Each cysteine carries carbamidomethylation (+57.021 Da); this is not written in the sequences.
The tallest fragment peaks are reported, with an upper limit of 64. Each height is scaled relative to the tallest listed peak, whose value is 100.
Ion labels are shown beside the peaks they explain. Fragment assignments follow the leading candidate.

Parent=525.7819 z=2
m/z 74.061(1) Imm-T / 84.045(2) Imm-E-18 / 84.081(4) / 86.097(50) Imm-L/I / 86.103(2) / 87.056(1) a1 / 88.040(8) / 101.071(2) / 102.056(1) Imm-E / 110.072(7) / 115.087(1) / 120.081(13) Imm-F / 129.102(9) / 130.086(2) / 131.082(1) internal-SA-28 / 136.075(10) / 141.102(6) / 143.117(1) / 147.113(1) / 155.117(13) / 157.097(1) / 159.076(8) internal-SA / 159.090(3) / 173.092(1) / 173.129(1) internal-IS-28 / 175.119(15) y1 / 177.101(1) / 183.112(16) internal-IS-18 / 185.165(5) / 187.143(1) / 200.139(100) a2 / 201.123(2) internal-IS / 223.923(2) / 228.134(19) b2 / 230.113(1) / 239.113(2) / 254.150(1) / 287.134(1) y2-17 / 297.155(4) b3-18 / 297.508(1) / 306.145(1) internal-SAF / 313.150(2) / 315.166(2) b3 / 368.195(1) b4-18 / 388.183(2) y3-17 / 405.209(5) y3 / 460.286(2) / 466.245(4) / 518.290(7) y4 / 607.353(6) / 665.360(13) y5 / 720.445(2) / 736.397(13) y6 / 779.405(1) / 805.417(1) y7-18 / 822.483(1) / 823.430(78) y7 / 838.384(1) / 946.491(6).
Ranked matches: {"NISAFLTER": "confident"}
Molecular formula: C46H75N13O15 | Calculated monoisotopic mass: 1049.5506 Da | Precursor mass error: -1.2 ppm | Share of listed intensity explained: 76%

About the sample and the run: Sample species: Verticillium dahliae JR2. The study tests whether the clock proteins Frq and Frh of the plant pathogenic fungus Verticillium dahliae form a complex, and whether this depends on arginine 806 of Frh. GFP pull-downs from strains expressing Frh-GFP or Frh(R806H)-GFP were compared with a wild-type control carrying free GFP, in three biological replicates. Sample conditions: strain: JR2; material: mycelium; medium: simulated xylem medium; time: 2 days; extract: GFP pull-down eluate. Peptides were generated by digestion with trypsin. Instrument = Q Exactive HF. Where isotope peaks gave a fragment's charge, it was converted to its singly charged m/z.